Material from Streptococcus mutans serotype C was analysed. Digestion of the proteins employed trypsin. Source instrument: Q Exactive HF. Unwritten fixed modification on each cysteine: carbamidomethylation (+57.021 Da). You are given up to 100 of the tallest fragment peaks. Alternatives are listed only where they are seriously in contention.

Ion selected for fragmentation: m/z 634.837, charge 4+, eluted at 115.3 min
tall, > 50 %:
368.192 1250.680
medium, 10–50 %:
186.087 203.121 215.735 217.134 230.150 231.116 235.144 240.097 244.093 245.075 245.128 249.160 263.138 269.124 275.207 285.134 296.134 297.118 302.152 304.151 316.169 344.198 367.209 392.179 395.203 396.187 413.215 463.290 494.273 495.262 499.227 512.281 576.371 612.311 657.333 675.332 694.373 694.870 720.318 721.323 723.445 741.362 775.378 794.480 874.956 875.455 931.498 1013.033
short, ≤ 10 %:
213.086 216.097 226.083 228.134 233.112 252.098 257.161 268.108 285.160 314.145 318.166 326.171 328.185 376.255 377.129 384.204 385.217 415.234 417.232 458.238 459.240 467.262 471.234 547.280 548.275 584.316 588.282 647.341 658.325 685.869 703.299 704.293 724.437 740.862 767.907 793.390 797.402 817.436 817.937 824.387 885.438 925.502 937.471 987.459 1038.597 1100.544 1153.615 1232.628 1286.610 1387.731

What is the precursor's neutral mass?
The value is 2535.319 Da, the product of (m/z − 1.00728) and 4.

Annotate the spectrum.
m/z 275.207: y2
m/z 376.255: y3
m/z 463.290: y4
m/z 576.371: y5
m/z 723.445: y6
m/z 794.480: y7
m/z 925.502: y8
m/z 1038.597: y9
m/z 1153.615: y10
m/z 385.217: y10+++
m/z 1250.680: y11
m/z 1387.731: y12
m/z 694.373: y12++
m/z 767.907: y13++
m/z 817.436: y14++
m/z 874.956: y15++
m/z 931.498: y16++
m/z 1013.033: y17++
m/z 186.087: b2
m/z 314.145: b4
m/z 413.215: b5
m/z 512.281: b6
m/z 797.402: b22+++
m/z 685.869: y12-NH3++
m/z 240.097: b3-NH3
m/z 296.134: b4-H2O
m/z 297.118: b4-NH3
m/z 395.203: b5-H2O
m/z 396.187: b5-NH3
m/z 494.273: b6-H2O
m/z 495.262: b6-NH3
m/z 657.333: b7-H2O
m/z 658.325: b7-NH3
m/z 885.438: b9-H2O
m/z 740.862: b14-H2O++
m/z 741.362: b14-NH3++
m/z 213.086: int(PD)
m/z 228.134: int(AGV)
m/z 230.150: int(TK)
m/z 235.144: int(VY-CO)
m/z 263.138: int(VY)
m/z 285.134: int(FH)
m/z 316.169: int(IMA)
m/z 326.171: int(PDI)
m/z 328.185: int(LDV)
m/z 384.204: int(VFH)
m/z 392.179: int(YLD)
m/z 499.227: int(DVFH)
m/z 694.870: y12++ isotope
m/z 817.937: y14++ isotope
m/z 875.455: y15++ isotope

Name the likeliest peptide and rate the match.
QGAGVVYLDVFHPDIMAFLSTKK (confident)
Probable second peptide in the scan: VMALMPFVNED/2 at m/z 633.30, with b2 231.116, b3 302.152, y3 377.129, b4 415.234, y6 720.318